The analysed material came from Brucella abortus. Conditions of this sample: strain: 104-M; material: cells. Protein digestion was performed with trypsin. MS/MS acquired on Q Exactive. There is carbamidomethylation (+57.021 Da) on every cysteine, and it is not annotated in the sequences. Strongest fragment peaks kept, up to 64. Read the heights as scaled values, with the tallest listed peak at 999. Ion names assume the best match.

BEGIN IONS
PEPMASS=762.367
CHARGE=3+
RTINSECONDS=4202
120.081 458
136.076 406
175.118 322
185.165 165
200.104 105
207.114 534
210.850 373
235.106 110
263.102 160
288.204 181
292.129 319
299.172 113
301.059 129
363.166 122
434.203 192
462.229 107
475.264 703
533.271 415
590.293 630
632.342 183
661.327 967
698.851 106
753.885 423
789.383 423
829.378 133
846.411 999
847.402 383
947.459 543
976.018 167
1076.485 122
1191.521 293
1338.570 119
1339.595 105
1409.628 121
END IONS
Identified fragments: 175.118 (y1 +R), 475.264 (y4 +TQA), 590.293 (y5 +D), 661.327 (y6 +A), 789.383 (y7 +Q), 846.411 (y8 +G), 947.459 (y9 +T), 1076.485 (y10 +E), 1191.521 (y11 +D), 1409.628 (y13 +AF), 235.106 (b2 +AY), 292.129 (b3 +G), 363.166 (b4 +A), 434.203 (b5 +A), 533.271 (b6 +V), 632.342 (b7 +V), 829.378 (y8-NH3), 207.114 (a2), 200.104 (int QA), 263.102 (int FD), 299.172 (int GAAV), 120.081 (imm F), 136.076 (imm Y)
Leading candidate: AYGAAVVIMAFDETGQADTQAR, 99%
Mods: none | Monoisotopic mass: 2284.0794 Da | Share of listed intensity explained: 79% | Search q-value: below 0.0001 | Source protein: Methionine synthase (metH, Q57FI9) | Protein positions: 491-512